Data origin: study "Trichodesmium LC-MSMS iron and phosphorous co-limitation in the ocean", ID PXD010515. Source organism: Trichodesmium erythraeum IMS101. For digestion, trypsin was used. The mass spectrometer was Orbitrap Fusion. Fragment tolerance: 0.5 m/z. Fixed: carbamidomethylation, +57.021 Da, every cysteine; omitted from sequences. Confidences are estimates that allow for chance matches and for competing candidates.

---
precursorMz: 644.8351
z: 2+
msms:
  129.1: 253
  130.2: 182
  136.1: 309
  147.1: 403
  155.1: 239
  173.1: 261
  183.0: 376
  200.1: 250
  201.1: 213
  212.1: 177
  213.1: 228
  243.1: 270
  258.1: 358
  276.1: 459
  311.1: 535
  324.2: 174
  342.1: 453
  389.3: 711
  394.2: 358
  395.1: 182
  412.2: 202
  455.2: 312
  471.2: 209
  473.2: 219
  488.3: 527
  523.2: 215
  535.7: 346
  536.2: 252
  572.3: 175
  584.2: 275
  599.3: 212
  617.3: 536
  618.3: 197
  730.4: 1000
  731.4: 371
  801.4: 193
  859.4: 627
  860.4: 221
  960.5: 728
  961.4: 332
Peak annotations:
- 147.1: y1
- 276.1: y2
- 389.3: y3
- 488.3: y4
- 617.3: y5
- 730.4: y6
- 859.4: y7
- 960.5: y8
- 801.4: b7
- 129.1: y1-18
- 258.1: y2-18
- 471.2: y4-17
- 599.3: y5-18
- 183.0: b2-18
- 311.1: b3-18
- 412.2: b4-18
- 173.1: a2
- 618.3: y5 13C
- 731.4: y6 13C
- 860.4: y7 13C
- 961.4: y8 13C
Likeliest peptide: EAQTELEVLEK
Reliability: 99%
Not ruled out: n/a
Mods: none | Chemical formula: C55H93N13O22 | Theoretical neutral mass: 1287.6558 Da | Error: -0.1 ppm | Bond coverage: 8 of 10 | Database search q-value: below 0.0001 | Protein match: Ribosome-binding ATPase YchF (ychF, Q116H3) | Residues: 156-166 | Neutral mass: 1287.656 Da | Order not shown by the fragments: E1-Q3